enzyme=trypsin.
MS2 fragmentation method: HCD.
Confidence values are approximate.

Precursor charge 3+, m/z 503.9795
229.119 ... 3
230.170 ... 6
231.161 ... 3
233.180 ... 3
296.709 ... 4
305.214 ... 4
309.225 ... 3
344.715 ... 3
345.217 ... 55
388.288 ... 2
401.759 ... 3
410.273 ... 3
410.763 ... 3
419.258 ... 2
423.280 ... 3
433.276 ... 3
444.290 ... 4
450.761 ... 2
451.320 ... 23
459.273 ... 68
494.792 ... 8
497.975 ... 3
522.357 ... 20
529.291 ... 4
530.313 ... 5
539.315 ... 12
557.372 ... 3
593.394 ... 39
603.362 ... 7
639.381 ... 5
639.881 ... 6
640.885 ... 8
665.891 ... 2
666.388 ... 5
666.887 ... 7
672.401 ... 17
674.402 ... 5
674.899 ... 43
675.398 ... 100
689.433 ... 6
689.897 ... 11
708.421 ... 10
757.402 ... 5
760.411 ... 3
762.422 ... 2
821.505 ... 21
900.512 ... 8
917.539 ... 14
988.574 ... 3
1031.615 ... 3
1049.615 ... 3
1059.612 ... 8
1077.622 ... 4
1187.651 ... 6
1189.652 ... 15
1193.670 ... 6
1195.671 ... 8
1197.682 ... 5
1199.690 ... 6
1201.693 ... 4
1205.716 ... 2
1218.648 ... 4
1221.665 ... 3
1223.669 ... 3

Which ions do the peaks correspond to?
451.320: y(1)
522.357: y(2)
593.394: y(3)
708.421: y(4)
821.505: y(5)
1049.615: y(7)
231.161: b(1)++
689.433: b(3)
345.217: b(3)++
401.759: b(4)++
917.539: b(5)
459.273: b(5)++
988.574: b(6)
494.792: b(6)++
1059.612: b(7)
530.313: b(7)++
1031.615: y(7)-H2O
557.372: b(2)-NH3
672.401: b(3)-NH3
900.512: b(5)-NH3
450.761: b(5)-NH3++
497.975: precursor-H2O+++
229.119: int(LD)
305.214: intact tag

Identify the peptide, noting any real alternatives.
(+304.21)-RLDLDAAK(+304.21) [very strong, 99%]

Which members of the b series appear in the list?
b1, b3, b4, b5, b6 and b7.

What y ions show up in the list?
y1, y2, y3, y4, y5 and y7.